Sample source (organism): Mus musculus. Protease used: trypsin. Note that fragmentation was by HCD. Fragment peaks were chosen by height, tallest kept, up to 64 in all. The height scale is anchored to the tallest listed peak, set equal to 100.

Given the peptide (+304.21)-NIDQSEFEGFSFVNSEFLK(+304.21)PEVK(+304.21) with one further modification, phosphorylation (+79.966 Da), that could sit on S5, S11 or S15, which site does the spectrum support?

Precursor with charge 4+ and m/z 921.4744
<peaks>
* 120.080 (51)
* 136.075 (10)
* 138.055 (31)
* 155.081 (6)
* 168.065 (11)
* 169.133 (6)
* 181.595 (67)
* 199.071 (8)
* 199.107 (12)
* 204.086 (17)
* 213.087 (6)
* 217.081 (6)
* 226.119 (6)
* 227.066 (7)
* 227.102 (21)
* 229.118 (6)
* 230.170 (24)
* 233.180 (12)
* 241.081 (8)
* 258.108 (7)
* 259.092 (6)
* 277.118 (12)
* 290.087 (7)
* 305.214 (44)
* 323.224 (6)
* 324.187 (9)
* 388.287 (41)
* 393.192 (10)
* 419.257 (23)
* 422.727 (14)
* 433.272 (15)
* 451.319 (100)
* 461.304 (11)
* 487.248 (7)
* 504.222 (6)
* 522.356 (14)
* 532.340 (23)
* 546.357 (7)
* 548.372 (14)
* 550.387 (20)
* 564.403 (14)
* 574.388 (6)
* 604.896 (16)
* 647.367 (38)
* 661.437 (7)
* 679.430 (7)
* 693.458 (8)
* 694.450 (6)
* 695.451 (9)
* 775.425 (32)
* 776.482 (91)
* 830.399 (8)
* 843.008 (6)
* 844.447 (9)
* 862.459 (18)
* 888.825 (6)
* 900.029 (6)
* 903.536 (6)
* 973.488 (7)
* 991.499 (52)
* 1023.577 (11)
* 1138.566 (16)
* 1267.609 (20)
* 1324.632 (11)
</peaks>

Site assignment: S11 ((+304.21)-NIDQSEFEGFS(+79.97)FVNSEFLK(+304.21)PEVK(+304.21)). The modification must be on S11, not on S15, to fit y9^2 at 843.008 and y10^2 at 900.029. It is S11, and not S5, that fits b5 at 862.459, b6 at 991.499 and b8 at 1267.609.

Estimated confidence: 98%
Assignments:
y1 451.319
y4 776.482
b6 991.499
imm. F 120.080
tag ion 305.214
b3 647.367
b4 775.425
b1 419.257
b2 532.340
internal PE 227.102
b8 1267.609
y2 550.387
b5 862.459
b7 1138.566
y5^2 604.896
internal PE-28 199.107
internal EF 277.118
b9 1324.632
b5-18 844.447
internal FLK(+304.21) 693.458
internal SE-18 199.071
y6^2 661.437
y3 679.430
b6-18 973.488
y10^2 900.029
internal SE 217.081
internal ID 229.118
y9^2 843.008